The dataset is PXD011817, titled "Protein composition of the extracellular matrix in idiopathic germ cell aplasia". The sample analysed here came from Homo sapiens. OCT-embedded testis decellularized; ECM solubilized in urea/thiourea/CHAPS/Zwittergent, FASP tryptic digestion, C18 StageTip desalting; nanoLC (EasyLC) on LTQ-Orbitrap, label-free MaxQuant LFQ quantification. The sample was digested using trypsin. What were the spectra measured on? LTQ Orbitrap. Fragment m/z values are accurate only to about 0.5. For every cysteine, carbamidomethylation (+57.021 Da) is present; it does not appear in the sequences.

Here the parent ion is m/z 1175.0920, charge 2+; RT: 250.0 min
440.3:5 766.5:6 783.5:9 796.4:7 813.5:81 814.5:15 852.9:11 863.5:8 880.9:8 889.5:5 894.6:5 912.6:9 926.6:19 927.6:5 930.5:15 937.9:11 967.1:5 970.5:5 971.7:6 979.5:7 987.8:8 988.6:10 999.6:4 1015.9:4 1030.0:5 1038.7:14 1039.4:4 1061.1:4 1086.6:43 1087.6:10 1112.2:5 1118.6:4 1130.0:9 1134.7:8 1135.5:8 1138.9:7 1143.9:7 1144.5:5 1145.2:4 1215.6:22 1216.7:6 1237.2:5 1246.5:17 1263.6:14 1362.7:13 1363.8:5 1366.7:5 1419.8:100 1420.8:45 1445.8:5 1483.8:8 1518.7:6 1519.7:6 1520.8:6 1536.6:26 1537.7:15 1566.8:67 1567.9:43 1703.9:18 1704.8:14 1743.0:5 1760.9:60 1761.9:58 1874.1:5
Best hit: CLTTIGHFGFECLPNQLVSR (0.99)
Modifications: only the fixed ones
Elemental formula: C103H161N29O30S2
Monoisotopic mass: 2348.1406 Da
Cleavages seen: 12 of 19
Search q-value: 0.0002
Source protein: Septin-14 (SEPTIN14, Q6ZU15)
Measured neutral mass: 2348.169 Da
Stretches of unproven order: C1-L2, P14-R20
Interpreted peaks: [(783.5, "b(7)"), (796.4, "y(7)-NH3"), (813.5, "y(7)"), (814.5, "y(7) isotope"), (852.9, "y(14)++"), (880.9, "y(15)++"), (912.6, "b(8)-H2O"), (926.6, "y(8)"), (927.6, "y(8) isotope"), (930.5, "b(8)"), (987.8, "y(17)++"), (1038.7, "y(18)++"), (1086.6, "y(9)"), (1087.6, "y(9) isotope"), (1134.7, "b(10)"), (1215.6, "y(10)"), (1216.7, "y(10) isotope"), (1246.5, "b(11)-NH3"), (1263.6, "b(11)"), (1362.7, "y(11)"), (1363.8, "y(11) isotope"), (1419.8, "y(12)"), (1420.8, "y(12) isotope"), (1518.7, "b(13)-H2O"), (1519.7, "b(13)-NH3"), (1520.8, "b(13)-NH3 isotope"), (1566.8, "y(13)"), (1567.9, "y(13) isotope"), (1703.9, "y(14)"), (1704.8, "y(14) isotope"), (1743.0, "y(15)-H2O"), (1760.9, "y(15)"), (1761.9, "y(15) isotope"), (1874.1, "y(16)")]